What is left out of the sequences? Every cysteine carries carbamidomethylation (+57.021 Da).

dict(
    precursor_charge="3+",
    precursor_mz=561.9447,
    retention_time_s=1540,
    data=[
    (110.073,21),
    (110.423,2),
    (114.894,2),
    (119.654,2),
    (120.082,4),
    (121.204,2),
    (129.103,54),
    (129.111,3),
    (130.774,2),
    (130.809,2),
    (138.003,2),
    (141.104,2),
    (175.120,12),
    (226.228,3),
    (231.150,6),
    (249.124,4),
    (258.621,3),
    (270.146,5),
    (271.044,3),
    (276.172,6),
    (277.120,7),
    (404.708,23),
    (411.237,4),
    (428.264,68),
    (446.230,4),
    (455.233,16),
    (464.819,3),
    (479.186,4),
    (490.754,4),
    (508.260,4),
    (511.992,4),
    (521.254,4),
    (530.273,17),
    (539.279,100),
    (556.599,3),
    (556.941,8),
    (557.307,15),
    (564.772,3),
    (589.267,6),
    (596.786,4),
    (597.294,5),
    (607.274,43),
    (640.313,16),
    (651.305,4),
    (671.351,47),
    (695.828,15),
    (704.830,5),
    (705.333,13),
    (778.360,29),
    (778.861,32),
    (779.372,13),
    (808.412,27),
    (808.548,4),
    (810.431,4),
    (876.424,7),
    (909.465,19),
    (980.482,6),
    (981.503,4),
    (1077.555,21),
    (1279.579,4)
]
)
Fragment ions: y1 +R (175.120), y4 +PGV (428.264), y5 +E (557.307), y6 +N (671.351), y7 +H (808.412), y7++ (404.708), y8 +T (909.465), y8++ (455.233), y9 +A (980.482), y9++ (490.754), y10 +P (1077.555), y10++ (539.279), y11++ +D (596.786), y12++ +S (640.313), y13++ +E (704.830), y14++ +F (778.360), b2 +KF (276.172), b5 +ESD (607.274), b8 +PAT (876.424), y4-NH3 (411.237), y5-H2O++ (270.146), y8-H2O++ (446.230), y10-H2O++ (530.273), y13-H2O++ (695.828), b5-H2O (589.267), int(FE-CO) (249.124), int(FE) (277.120), immonium H (110.073), immonium F (120.082), y14++ M+1 (778.861)
Leading candidate: KFESDPATHNEPGVR
Confidence: 99%
Modified residues: none
Elemental formula: C72H110N22O25
Precursor mass error: +6.5 ppm
Protein: Septin-11 (SEPTIN11, Q9NVA2)
Species: Homo sapiens
Order not shown by the fragments: P12-V14

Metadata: Taxonomy: Homo sapiens. Fragmentation technique: HCD.